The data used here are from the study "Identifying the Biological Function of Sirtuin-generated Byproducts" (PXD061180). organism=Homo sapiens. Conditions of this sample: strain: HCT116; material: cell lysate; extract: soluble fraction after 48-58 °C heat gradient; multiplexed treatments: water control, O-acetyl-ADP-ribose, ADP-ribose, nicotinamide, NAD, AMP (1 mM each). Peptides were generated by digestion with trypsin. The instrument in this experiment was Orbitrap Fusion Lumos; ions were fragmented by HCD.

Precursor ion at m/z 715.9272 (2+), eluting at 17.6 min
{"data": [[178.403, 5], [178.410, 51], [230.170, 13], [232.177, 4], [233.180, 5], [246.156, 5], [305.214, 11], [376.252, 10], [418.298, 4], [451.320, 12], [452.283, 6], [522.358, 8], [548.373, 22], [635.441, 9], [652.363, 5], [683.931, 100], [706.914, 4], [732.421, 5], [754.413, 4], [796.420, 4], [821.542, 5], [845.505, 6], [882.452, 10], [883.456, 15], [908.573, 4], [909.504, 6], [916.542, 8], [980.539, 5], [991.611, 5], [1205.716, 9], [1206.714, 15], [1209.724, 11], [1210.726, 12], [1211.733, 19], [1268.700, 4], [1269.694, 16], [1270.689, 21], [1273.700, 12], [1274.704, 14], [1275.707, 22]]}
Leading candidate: (+304.21)-AM(+15.99)SSVLAK(+304.21)
Chance of being right: 80%
Runners-up: none
Neutral mass: 1429.840 Da
Peak annotations: 305.21 (whole tag), 376.25 (b1), 451.32 (y1), 522.36 (y2), 635.44 (y3), 683.93 (parent-CH4SO++), 732.42 (b5-CH4SO), 796.42 (b5), 821.54 (y5), 845.51 (b6-CH4SO), 908.57 (y6), 909.50 (b6), 916.54 (b7-CH4SO), 980.54 (b7), 991.61 (y7-CH4SO)